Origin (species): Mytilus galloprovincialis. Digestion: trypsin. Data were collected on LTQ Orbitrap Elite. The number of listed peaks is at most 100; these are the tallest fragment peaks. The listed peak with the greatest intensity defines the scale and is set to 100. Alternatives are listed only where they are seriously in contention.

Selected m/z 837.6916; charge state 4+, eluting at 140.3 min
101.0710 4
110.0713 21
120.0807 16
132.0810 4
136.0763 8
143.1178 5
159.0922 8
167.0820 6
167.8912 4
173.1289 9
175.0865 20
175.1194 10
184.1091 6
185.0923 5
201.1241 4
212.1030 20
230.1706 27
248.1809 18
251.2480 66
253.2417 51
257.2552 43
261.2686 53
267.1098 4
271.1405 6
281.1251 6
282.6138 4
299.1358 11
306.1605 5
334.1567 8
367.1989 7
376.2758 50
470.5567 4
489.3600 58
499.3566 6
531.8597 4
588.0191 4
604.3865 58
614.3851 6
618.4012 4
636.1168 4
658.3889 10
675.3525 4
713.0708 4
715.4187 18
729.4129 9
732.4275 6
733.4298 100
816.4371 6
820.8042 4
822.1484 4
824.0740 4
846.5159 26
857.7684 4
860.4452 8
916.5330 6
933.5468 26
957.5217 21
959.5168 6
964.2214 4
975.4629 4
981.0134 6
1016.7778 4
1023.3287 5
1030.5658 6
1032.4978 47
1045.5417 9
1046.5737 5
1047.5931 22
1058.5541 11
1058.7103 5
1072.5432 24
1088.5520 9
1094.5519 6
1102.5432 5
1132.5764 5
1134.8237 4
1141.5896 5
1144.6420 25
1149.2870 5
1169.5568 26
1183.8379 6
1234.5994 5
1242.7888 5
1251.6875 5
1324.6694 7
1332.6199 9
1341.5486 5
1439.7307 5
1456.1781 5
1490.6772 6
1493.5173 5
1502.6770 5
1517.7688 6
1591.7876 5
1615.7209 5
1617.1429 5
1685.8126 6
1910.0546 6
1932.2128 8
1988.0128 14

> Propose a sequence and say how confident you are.
1. [TMT6plex]-IRDDLDDK[TMT6plex]SDDLEQSPNSLEDLK[TMT6plex] | 99%

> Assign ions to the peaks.
imm(Q) 101.0710
cleaved tag 230.1706
SPN-18 internal 281.1251
SPN internal 299.1358
y1 376.2758
y2 489.3600
b2 499.3566
y3 604.3865
b3 614.3851
DDK[TMT6plex]S internal 675.3525
y4-18 715.4187
b4 729.4129
y4 733.4298
b10^2 816.4371
y5 846.5159
y6 933.5468
b6 957.5217
y7-17 1030.5658
y7 1047.5931
b7 1072.5432
y8 1144.6420

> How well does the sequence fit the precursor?
Expected m/z 837.6910; deviation +0.7 ppm.